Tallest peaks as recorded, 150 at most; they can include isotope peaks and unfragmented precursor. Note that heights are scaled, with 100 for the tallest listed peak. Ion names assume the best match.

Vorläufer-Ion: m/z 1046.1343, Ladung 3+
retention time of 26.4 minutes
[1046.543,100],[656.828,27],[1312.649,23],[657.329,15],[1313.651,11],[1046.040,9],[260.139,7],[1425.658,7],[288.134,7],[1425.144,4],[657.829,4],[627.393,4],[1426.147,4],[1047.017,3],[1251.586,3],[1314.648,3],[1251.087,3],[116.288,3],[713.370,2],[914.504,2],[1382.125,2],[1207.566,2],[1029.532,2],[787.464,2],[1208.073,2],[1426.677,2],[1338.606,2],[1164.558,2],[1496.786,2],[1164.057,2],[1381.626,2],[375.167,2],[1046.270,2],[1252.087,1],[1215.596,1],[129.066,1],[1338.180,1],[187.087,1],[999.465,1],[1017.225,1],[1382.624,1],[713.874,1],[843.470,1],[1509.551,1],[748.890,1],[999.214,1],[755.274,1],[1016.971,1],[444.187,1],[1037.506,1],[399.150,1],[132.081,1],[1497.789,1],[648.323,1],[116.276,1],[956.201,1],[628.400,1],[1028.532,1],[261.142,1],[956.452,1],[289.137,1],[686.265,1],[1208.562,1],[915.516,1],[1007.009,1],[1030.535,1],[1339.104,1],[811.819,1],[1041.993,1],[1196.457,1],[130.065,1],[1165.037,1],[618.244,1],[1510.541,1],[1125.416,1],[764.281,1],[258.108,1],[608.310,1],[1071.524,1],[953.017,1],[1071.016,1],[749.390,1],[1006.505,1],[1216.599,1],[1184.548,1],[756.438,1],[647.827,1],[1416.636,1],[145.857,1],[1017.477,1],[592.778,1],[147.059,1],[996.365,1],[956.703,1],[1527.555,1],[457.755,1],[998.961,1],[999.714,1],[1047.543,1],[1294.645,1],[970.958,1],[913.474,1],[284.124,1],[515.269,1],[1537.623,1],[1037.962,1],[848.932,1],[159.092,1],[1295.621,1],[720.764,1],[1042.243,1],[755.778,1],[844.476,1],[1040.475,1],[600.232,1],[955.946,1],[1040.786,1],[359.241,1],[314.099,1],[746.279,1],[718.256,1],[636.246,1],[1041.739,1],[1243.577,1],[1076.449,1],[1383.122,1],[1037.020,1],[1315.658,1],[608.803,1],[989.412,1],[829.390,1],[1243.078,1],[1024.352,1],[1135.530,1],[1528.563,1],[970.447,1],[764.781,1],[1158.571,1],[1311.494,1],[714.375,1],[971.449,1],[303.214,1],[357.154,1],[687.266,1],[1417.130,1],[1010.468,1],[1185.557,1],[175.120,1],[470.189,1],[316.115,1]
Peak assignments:
mz,ion
656.828,y12++
1312.649,y12
657.329,y12++ isotope
1313.651,y12 isotope
260.139,a2
288.134,b2
1425.144,y27++
657.829,y12++ 2nd isotope
627.393,y5
1251.586,y24++ isotope
1314.648,y12 2nd isotope
1251.087,y24++
713.370,y13++
914.504,y8
1382.125,y26++ isotope
1207.566,y23++
1029.532,y9
1208.073,y23++ isotope
1164.558,y22++ isotope
1496.786,y14
1164.057,y22++
1381.626,y26++
375.167,b3
1252.087,y24++ 2nd isotope
1215.596,y11
1382.624,y26++ 2nd isotope
713.874,y13++ isotope
843.470,y7
1509.551,b14-H2O
748.890,y14++
444.187,b4-H2O
399.150,int(PGED)
1497.789,y14 isotope
648.323,y12-NH3++
628.400,y5 isotope
261.142,a2 isotope
289.137,b2 isotope
915.516,y8 isotope
1007.009,y19++ isotope
1030.535,y9 isotope
1196.457,b11
1125.416,b10
1071.524,y20++ isotope
1071.016,y20++
749.390,y14++ isotope
1006.505,y19++
1216.599,y11 isotope
756.438,y6
647.827,y12-H2O++
996.365,b9
1527.555,b14
457.755,y8++
1294.645,y12-H2O
913.474,y17++
284.124,int(PGE)
515.269,y9++
159.092,immonium W
1295.621,y12-NH3
844.476,y7 isotope
1040.475,precursor-NH3+++
636.246,b5
1383.122,y26++ 3rd isotope
1315.658,y12 3rd isotope
1528.563,b14 isotope
1158.571,y10
1311.494,b12
714.375,y13++ 2nd isotope
303.214,y2
357.154,b3-H2O
470.189,int(PGEDA)
316.115,int(GEE)
Top candidate: TWSSC(pam)SSGEEADESIAIPGEDASEPVQRK (75%)

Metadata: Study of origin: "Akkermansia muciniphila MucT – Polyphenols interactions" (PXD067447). Organism of origin: Akkermansia muciniphila ATCC BAA-835. Protease used: trypsin. Instrument and fragmentation method: Orbitrap Exploris 480, HCD.